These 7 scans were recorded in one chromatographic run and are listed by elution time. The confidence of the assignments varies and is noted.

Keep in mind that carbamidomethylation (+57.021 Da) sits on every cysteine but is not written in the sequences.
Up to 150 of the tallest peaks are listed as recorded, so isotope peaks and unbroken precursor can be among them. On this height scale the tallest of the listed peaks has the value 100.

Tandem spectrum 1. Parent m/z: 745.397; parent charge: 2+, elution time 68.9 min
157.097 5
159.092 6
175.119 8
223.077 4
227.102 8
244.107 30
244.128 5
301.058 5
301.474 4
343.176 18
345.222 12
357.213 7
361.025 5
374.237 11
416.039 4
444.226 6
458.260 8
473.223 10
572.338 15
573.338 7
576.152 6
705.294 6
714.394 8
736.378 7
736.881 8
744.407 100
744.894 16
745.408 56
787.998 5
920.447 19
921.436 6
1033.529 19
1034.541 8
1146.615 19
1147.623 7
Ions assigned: 920.447 (y_7), 1033.529 (y_8 +I), 1146.615 (y_9 +L), 244.107 (b_2 +WG), 343.176 (b_3 +V), 736.378 (prec-17(2+)), 744.894 (prec(2+)), 157.097 (int(GV)), 159.092 (imm W), 736.881 (prec-17(2+) iso1), 1034.541 (y_8 iso1), 1147.623 (y_9 iso1)
Candidate: WGVLIEEHYSKK isolated at M+1 (85%); else other (15%)
Mods: none
Theoretical neutral mass: 1487.7773 Da
Order not shown by the fragments: W1-G2, E6-K12

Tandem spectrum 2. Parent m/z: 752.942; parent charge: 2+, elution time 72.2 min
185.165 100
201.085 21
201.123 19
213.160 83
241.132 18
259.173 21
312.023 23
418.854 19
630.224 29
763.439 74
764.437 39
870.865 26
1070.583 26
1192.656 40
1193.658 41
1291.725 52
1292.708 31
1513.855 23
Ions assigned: 763.439 (y_6), 1192.656 (y_10), 1291.725 (y_11 +V), 213.160 (b_2 +VI), 185.165 (a_2), 201.123 (int(VT)), 764.437 (y_6 iso1), 1193.658 (y_10 iso1)
Candidate: VIVTNTLPVYEKK isolated at M+1 (80%); else other (20%)

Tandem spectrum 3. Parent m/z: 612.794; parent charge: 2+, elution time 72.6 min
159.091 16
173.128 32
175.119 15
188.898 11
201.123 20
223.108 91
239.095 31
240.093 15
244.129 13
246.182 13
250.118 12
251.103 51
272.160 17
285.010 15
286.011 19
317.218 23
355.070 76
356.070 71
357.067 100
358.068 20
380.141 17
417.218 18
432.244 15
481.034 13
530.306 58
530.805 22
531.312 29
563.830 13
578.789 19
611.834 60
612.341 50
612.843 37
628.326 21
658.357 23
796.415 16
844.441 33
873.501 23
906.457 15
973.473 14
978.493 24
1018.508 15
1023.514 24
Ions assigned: 175.119 (y_1 +R), 417.218 (y_3 +QN), 530.306 (y_4 +I), 658.357 (y_5 +Q), 844.441 (y_6 +W), 973.473 (y_7 +E), 251.103 (b_2 +SY), 380.141 (b_3 +E), 223.108 (a_2), 159.091 (imm W), 531.312 (y_4 iso1)
Candidate: SYEWQIQNR isolated at M+1 (99%)
Mods: none
Theoretical neutral mass: 1222.5731 Da
Order not shown by the fragments: S1-Y2, Q7-N8

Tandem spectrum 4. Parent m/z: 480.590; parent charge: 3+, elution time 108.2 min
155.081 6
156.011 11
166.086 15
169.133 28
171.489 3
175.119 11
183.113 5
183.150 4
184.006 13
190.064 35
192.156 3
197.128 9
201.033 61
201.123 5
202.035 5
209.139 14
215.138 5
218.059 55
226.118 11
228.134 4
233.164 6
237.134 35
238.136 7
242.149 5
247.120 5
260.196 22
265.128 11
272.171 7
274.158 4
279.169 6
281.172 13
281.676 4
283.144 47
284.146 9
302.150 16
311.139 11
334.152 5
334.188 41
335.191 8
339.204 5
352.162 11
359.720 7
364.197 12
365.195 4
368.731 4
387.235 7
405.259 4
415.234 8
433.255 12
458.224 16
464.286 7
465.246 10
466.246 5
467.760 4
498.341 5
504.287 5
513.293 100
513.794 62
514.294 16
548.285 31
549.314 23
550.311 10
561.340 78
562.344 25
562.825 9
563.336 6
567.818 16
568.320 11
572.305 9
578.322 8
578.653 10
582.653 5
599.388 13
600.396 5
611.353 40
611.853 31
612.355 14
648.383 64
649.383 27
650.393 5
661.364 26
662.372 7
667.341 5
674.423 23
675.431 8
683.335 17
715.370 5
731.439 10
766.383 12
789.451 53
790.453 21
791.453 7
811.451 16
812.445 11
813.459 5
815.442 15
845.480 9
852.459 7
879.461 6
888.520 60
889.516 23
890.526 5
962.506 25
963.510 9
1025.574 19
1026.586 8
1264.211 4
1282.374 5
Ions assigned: 260.196 (y_2 +IK), 464.286 (y_4 +GF), 561.340 (y_5 +P), 281.172 (y_5(2+)), 674.423 (y_6 +I), 789.451 (y_7 +D), 888.520 (y_8 +V), 1025.574 (y_9 +H), 513.293 (y_9(2+)), 562.825 (y_10(2+) +V), 611.353 (y_11(2+) +P), 218.059 (b_2 +GC), 504.287 (y_9-18(2+)), 190.064 (a_2), 302.150 (int(PGF)), 334.188 (int(PVH)), 352.162 (int(HVD)), 415.234 (int(IPGF)), 433.255 (int(PVHV)), 465.246 (int(HVDI)), 548.285 (int(PVHVD)), 661.364 (int(PVHVDI)), 281.676 (y_5(2+) iso1), 335.191 (int(PVH) iso1), 466.246 (int(HVDI) iso1), 513.794 (y_9(2+) iso1), 514.294 (y_9(2+) iso2), 562.344 (y_5 iso1), 611.853 (y_11(2+) iso1), 612.355 (y_11(2+) iso2), 662.372 (int(PVHVDI) iso1), 675.431 (y_6 iso1), 790.453 (y_7 iso1), 791.453 (y_7 iso2), 889.516 (y_8 iso1), 890.526 (y_8 iso2), 1026.586 (y_9 iso1)
Candidate: GCPVHVDIPGFIK isolated at M+1 (99%)
Mods: only the fixed ones
Theoretical neutral mass: 1437.7439 Da
Order not shown by the fragments: G1-C2, G10-F11, I12-K13

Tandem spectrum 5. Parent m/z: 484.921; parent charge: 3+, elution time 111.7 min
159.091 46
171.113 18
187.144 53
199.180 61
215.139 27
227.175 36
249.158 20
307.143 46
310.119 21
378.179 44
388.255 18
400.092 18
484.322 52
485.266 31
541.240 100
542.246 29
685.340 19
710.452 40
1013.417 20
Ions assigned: 307.143 (y_2 +CK), 378.179 (y_3 +A), 541.240 (y_4 +Y), 227.175 (b_2 +LL), 199.180 (a_2), 542.246 (y_4 iso1)
Candidate: LLLEEEAIYACK isolated at M+1 (90%)
Mods: only the fixed ones
Theoretical neutral mass: 1450.7378 Da
Order not shown by the fragments: L3-I8, C11-K12

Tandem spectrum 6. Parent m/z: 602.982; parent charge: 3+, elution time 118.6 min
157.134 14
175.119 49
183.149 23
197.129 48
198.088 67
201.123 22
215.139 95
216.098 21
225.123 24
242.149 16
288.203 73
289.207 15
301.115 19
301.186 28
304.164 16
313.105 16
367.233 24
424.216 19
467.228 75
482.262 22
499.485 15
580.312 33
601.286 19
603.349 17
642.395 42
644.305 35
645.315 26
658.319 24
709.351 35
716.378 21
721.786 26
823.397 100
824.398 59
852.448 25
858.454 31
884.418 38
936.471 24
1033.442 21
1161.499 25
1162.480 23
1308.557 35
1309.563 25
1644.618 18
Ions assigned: 175.119 (y_1 +R), 304.164 (y_2 +E), 467.228 (y_3 +Y), 580.312 (y_4 +L), 709.351 (y_5 +E), 823.397 (y_6 +N), 936.471 (y_7 +I), 225.123 (b_2-18), 482.262 (b_4-18), 852.448 (b_7-18), 215.139 (a_2), 824.398 (y_6 iso1)
Candidate: ELKELQEINELYER isolated at M+1 (99%)
Mods: none
Theoretical neutral mass: 1804.9207 Da
Order not shown by the fragments: E1-E7

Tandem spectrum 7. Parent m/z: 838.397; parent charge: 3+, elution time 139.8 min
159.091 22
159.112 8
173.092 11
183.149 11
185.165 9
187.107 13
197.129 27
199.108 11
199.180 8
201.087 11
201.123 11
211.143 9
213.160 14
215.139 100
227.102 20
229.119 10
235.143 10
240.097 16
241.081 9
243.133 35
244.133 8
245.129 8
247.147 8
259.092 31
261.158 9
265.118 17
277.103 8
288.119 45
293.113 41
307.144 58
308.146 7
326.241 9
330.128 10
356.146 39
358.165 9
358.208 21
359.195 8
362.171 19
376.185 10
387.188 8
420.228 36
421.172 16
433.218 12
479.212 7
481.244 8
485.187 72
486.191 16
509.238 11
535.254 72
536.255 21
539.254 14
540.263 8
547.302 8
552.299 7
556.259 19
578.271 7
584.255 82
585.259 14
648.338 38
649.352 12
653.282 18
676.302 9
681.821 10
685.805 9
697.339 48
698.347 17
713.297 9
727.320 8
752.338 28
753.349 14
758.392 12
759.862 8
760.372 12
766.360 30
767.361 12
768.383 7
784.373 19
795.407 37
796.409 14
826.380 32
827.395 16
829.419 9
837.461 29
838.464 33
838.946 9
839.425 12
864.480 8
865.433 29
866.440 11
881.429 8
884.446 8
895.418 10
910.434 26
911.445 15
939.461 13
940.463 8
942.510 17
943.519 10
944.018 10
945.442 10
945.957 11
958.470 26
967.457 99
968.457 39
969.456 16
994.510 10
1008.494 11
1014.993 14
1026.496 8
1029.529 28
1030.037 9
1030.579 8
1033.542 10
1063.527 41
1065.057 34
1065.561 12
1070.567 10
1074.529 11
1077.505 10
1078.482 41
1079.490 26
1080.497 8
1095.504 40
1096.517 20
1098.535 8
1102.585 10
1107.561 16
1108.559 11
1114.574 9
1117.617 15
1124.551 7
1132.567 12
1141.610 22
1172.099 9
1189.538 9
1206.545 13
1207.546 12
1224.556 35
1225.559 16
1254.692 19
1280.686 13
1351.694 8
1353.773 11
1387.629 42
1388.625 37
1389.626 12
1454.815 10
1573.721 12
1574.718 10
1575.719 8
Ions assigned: 307.144 (y_2 +CK), 420.228 (y_3 +L), 535.254 (y_4 +D), 648.338 (y_5 +I), 795.407 (y_6 +F), 910.434 (y_7 +D), 967.457 (y_8 +G), 1224.556 (y_10 +EQ), 1387.629 (y_11 +Y), 1573.721 (y_13 +SV), 243.133 (b_2 +EI), 727.320 (b_6), 826.380 (b_7 +V), 939.461 (b_8 +I), 1026.496 (b_9 +S), 1077.505 (y_9-18), 1078.482 (y_9-17), 539.254 (y_9-18(2+)), 1206.545 (y_10-18), 685.805 (y_11-17(2+)), 1008.494 (b_9-18), 1107.561 (b_10-18), 215.139 (a_2), 356.146 (int(PEE)), 376.185 (int(DFI)), 421.172 (int(YEQ)), 479.212 (int(SVYE)), 485.187 (int(PEEE)), 584.255 (int(PEEEV)), 697.339 (int(PEEEVI)), 308.146 (y_2 iso1), 486.191 (int(PEEE) iso1), 536.255 (y_4 iso1), 585.259 (int(PEEEV) iso1), 698.347 (int(PEEEVI) iso1), 796.409 (y_6 iso1), 911.445 (y_7 iso1), 940.463 (b_8 iso1), 968.457 (y_8 iso1), 969.456 (y_8 iso2), 1079.490 (y_9-17 iso1), 1080.497 (y_9-17 iso2), 1108.559 (b_10-18 iso1), 1207.546 (y_10-18 iso1), 1225.559 (y_10 iso1), 1388.625 (y_11 iso1), 1389.626 (y_11 iso2), 1574.718 (y_13 iso1), 1575.719 (y_13 iso2)
Candidate: EIPEEEVISVYEQGDFIDLCK isolated at M+1 (99%)
Mods: only the fixed ones
Theoretical neutral mass: 2511.1727 Da
Order not shown by the fragments: E1-I2, P3-E6, E12-Q13, C20-K21

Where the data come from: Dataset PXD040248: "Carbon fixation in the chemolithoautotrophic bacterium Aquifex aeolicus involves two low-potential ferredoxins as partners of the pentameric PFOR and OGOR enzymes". Sample: Aquifex aeolicus. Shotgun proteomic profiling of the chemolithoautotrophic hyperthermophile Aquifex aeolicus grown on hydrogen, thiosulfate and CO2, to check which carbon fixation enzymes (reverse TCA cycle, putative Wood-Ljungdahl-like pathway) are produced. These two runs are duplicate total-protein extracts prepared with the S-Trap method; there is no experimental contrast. Experimental condition: strain: VF5; material: cells; medium: SME mineral medium with H2/CO2 and thiosulfate; time: late exponential phase; extract: soluble fraction. The protease used was trypsin. Spectra from Q Exactive, fragmentation method HCD.